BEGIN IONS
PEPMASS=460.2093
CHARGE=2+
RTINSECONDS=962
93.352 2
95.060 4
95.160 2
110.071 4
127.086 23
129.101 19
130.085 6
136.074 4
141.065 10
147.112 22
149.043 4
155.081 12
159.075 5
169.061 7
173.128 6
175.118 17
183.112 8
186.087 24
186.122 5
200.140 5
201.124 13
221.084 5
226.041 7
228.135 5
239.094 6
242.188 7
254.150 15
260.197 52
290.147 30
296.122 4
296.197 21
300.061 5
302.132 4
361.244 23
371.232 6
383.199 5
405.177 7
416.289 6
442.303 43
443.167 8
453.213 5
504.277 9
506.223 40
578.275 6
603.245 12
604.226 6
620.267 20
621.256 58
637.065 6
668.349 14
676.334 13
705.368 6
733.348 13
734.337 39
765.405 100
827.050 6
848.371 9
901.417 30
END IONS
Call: ANLN[+0.9840]TDDR
Posterior probability: 0.98
Mods: deamidation on N4
Share of listed intensity explained: 29%
Backbone bonds with an ion: 7 of 7
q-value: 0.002
From protein: Protein-L-isoaspartate(D-aspartate) O-methyltransferase (Pcmt, Q27869)
Stretches of unproven order: none
Interpreted peaks:
169.061 b_2-NH3
175.118 y_1
186.087 b_2
290.147 y_2
405.177 y_3
506.223 y_4
603.245 y_5-H2O
604.226 y_5-NH3
621.256 y_5
734.337 y_6
848.371 y_7

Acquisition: Sample organism: Drosophila melanogaster. Conditions of this sample: strain: S2 cells; material: nuclear extract; extract: immunoprecipitation eluate. Proteins were cut into peptides with trypsin. MS/MS acquired on Orbitrap Fusion Lumos.